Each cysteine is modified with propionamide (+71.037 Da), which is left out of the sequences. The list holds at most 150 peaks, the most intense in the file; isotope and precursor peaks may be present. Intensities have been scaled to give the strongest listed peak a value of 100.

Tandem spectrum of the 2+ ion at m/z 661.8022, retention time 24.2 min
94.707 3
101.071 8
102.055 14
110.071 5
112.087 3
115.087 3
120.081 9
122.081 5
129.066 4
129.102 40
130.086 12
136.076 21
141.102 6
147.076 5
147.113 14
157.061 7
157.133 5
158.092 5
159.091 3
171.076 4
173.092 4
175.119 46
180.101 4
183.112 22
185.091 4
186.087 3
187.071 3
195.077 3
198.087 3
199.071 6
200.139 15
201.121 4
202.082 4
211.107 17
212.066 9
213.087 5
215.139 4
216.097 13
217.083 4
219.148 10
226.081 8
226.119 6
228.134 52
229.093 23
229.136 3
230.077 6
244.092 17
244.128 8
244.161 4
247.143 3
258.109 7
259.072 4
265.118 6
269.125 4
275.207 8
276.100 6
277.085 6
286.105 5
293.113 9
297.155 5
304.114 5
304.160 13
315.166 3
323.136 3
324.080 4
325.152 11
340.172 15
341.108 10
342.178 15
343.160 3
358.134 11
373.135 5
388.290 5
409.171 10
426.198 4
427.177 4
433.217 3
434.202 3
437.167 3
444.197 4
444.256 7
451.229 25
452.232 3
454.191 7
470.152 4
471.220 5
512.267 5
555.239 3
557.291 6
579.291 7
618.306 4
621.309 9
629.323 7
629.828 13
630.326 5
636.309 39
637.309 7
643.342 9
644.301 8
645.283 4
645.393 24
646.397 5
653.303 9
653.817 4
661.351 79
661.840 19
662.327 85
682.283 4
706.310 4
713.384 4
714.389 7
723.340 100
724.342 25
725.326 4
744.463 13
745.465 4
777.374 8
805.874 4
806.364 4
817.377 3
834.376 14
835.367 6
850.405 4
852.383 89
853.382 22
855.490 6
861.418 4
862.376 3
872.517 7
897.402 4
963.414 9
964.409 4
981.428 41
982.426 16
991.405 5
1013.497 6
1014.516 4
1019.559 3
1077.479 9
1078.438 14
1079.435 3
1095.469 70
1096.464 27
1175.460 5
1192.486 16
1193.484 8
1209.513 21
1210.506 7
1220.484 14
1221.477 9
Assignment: INNEESGQFER
Conf.: high
Elemental formula: C54H83N17O22
Calculated monoisotopic mass: 1321.5899 Da
Bonds covered: 10 of 10
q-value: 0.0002
Observed mass: 1321.590 Da
Annotated peaks: 175.12 y1, 304.16 y2, 451.23 y3, 579.29 y4, 636.31 y5, 723.34 y6, 852.38 y7, 981.43 y8, 1095.47 y9, 1209.51 y10, 228.13 b2, 342.18 b3, 471.22 b4, 158.09 y1-NH3, 433.22 y3-H2O, 434.20 y3-NH3, 706.31 y6-NH3, 834.38 y7-H2O, 963.41 y8-H2O, 1078.44 y9-NH3, 1192.49 y10-NH3, 211.11 b2-NH3, 325.15 b3-NH3, 454.19 b4-NH3, 200.14 a2, 186.09 int. GQ, 199.07 int. ES-H2O, 216.10 int. NE-CO, 217.08 int. ES, 226.08 int. NE-H2O, 229.09 int. NN, 244.09 int. NE, 358.13 int. NNE, 373.14 int. NEE, 101.07 immonium Q, 102.06 immonium E, 112.09 immonium R-NH3, 120.08 immonium F, 229.14 b2 13C, 452.23 y3 13C, 637.31 y5 13C, 724.34 y6 13C, 853.38 y7 13C, 964.41 y8-H2O 13C, 982.43 y8 13C, 1079.44 y9-NH3 13C, 1096.46 y9 13C, 1193.48 y10-NH3 13C, 1210.51 y10 13C

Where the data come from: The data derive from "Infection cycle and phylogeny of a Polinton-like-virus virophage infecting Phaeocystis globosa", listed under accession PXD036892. Viral lysates: SDS lysis, SDS-PAGE and in-gel trypsin digestion, 60 min gradient. Cells: SDS lysis, bead beating and sonication, S-Trap in-solution trypsin digestion, 120 min gradient. Nano-LC-MS/MS on Q Exactive Plus or HF, positive mode, data-dependent HCD. Sample conditions: method: Q Exactive HF. Cleaved with trypsin. Note that fragmentation was by HCD.